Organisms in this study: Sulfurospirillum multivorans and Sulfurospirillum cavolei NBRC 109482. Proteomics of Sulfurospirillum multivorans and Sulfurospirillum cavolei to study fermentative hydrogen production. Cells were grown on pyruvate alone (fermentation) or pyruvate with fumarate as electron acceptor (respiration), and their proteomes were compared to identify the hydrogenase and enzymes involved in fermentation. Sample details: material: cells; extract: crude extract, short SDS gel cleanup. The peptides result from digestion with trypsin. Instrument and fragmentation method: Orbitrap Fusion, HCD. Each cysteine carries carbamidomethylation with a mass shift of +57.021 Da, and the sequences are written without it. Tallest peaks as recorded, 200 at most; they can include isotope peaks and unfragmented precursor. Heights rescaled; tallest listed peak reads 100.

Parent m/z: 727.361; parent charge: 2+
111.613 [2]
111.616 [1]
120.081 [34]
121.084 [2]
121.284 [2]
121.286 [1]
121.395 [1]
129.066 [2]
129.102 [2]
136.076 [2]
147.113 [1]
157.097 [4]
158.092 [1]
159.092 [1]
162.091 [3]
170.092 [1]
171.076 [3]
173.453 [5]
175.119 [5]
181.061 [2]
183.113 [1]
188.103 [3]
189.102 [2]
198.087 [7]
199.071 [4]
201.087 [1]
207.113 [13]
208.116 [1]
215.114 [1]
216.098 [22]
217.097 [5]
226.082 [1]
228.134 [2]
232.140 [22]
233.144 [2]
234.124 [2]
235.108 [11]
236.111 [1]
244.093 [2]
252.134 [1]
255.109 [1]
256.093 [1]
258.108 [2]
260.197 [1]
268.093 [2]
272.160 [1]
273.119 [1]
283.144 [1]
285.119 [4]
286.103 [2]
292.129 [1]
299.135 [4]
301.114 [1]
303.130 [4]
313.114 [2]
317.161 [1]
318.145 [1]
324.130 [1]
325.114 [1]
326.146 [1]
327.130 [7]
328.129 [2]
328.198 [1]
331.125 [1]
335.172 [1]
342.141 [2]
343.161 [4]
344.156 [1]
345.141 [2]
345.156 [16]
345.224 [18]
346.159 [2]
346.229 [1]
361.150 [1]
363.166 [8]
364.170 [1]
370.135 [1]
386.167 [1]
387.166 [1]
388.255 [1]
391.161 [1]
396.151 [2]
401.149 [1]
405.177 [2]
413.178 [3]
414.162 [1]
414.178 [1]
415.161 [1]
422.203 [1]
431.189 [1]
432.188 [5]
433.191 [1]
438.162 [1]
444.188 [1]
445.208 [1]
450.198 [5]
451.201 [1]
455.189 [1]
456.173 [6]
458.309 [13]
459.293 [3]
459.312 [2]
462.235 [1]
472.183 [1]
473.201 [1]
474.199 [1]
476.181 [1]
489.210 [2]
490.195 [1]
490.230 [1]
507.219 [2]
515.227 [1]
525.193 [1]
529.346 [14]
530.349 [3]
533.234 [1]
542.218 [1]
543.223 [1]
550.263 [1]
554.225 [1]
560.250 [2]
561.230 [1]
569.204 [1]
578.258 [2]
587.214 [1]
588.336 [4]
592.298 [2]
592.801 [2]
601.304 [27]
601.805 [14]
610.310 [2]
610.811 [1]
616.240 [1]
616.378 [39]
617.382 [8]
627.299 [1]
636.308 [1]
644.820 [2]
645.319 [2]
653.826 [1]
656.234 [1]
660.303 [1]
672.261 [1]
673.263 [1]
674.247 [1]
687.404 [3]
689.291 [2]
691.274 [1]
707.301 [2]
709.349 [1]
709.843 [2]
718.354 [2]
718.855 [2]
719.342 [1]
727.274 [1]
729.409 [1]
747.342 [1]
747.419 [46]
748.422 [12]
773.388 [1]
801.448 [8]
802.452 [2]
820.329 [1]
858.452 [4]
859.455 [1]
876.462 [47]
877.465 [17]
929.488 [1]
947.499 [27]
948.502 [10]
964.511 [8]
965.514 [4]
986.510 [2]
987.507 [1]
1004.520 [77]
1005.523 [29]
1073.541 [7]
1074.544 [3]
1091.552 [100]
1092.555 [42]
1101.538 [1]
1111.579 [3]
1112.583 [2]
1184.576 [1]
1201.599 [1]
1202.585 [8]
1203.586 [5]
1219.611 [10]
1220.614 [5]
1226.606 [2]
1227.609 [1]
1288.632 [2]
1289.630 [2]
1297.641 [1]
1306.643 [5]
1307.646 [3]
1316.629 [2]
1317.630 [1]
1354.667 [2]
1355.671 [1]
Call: FSQSGAEMSALLGR (almost certain, 99%)
Chemical formula: C61H100N18O21S | Calculated mass: 1452.7031 Da | Matched intensity: 81% | Backbone bonds with an ion: 13 of 13 | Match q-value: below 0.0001 | Protein match: ATP synthase subunit beta (atpD, A0AA86AK08) | Residues: 251-264 | Precursor neutral mass: 1452.707 Da
Fragment assignments: 175.119 is y1, 232.140 is y2, 345.224 is y3, 458.309 is y4, 529.346 is y5, 616.378 is y6, 747.419 is y7, 876.462 is y8, 947.499 is y9, 1004.520 is y10, 1091.552 is y11, 1219.611 is y12, 610.310 is y12^2, 1306.643 is y13, 653.826 is y13^2, 235.108 is b2, 363.166 is b3, 450.198 is b4, 507.219 is b5, 578.258 is b6, 707.301 is b7, 158.092 is y1-NH3, 215.114 is y2-NH3, 328.198 is y3-NH3, 729.409 is y7-H2O, 858.452 is y8-H2O, 929.488 is y9-H2O, 986.510 is y10-H2O, 1073.541 is y11-H2O, 1201.599 is y12-H2O, 1202.585 is y12-NH3, 601.304 is y12-H2O^2, 1288.632 is y13-H2O, 644.820 is y13-H2O^2, 217.097 is b2-H2O, 345.156 is b3-H2O, 432.188 is b4-H2O, 489.210 is b5-H2O, 490.195 is b5-NH3, 560.250 is b6-H2O, 561.230 is b6-NH3, 689.291 is b7-H2O, 820.329 is b8-H2O, 207.113 is a2, 335.172 is a3, 422.203 is a4, 550.263 is a6, 718.354 is p-H2O^2, 129.066 is internal GA, 188.103 is internal SQ-CO, 198.087 is internal SQ-H2O, 201.087 is internal AE, 216.098 is internal SQ, 255.109 is internal QSG-H2O, 258.108 is internal GAE, 272.160 is internal SAL, 273.119 is internal QSG, 285.119 is internal SQS-H2O, 303.130 is internal SQS, 344.156 is internal QSGA, 345.141 is internal SGAE, 120.081 is imm(F), 121.084 is imm(F) M+1, 208.116 is a2 M+1, 233.144 is y2 M+1, 236.111 is b2 M+1, 346.159 is b3-H2O M+1, 346.229 is y3 M+1, 364.170 is b3 M+1, 433.191 is b4-H2O M+1, 451.201 is b4 M+1, 459.312 is y4 M+1, 530.349 is y5 M+1, 601.805 is y12-H2O^2 M+1, 610.811 is y12^2 M+1, 617.382 is y6 M+1, 645.319 is y13-H2O^2 M+1, 718.855 is p-H2O^2 M+1, 748.422 is y7 M+1, 859.455 is y8-H2O M+1, 877.465 is y8 M+1, 948.502 is y9 M+1, 987.507 is y10-H2O M+1, 1005.523 is y10 M+1, 1074.544 is y11-H2O M+1, 1092.555 is y11 M+1, 1203.586 is y12-NH3 M+1, 1220.614 is y12 M+1, 1289.630 is y13-H2O M+1, 1307.646 is y13 M+1
Probable co-eluting peptide: VGADFYNVEAQIK (2+, m/z 727.37): 147.113 is y1, 157.097 is b2, 228.134 is b3, 260.197 is y2, 343.161 is b4, 388.255 is y3, 459.293 is y4, 490.230 is b5, 588.336 is y5, 687.404 is y6, 801.448 is y7, 964.511 is y8, 1111.579 is y9, 1226.606 is y10, 1297.641 is y11, 1354.667 is y12